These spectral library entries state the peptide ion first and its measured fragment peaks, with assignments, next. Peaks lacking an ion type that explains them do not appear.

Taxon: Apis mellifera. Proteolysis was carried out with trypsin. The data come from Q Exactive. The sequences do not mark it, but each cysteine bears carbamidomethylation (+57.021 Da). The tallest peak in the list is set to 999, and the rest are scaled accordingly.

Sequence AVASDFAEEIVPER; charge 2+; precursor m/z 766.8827
120.0808	482	imm F
143.1178	527	a2
159.0760	79	int. AS
171.1125	519	b2
175.1187	375	y1
191.1172	169	int. FA-CO
197.1281	89	int. VP
219.1115	127	int. FA
242.1488	137	b3
256.0922	107	int. ASD-H2O
259.0913	43	int. EE
274.1024	118	int. ASD
384.1859	161	y3-NH3
401.2134	960	y3
421.1690	84	int. ASDF
500.2831	396	y4
613.3663	287	y5
742.4037	428	y6
853.4456	40	y7-H2O
871.4597	999	y7
942.4871	794	y8
1089.5576	777	y9
1204.5751	331	y10
1291.6174	415	y11
1362.6572	690	y12
How sure: very strong, 99%

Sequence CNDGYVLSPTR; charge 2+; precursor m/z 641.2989
133.0430	298	a1
136.0755	292	imm Y
173.1284	41	int. LS-CO
175.1191	395	y1
185.0920	51	int. SP
201.1235	87	int. LS
258.0538	49	b2-NH3
275.0825	148	b2
356.1914	136	y3-NH3
373.0811	115	b3-NH3
373.2199	231	y3
390.1071	113	b3
430.1011	155	b4-NH3
443.2189	85	y4-NH3
460.2520	624	y4
573.3351	689	y5
672.4052	999	y6
835.4717	289	y7
892.4938	536	y8
989.5143	50	y9-H2O
1007.5147	646	y9
1121.5455	135	y10
How sure: very strong, 99%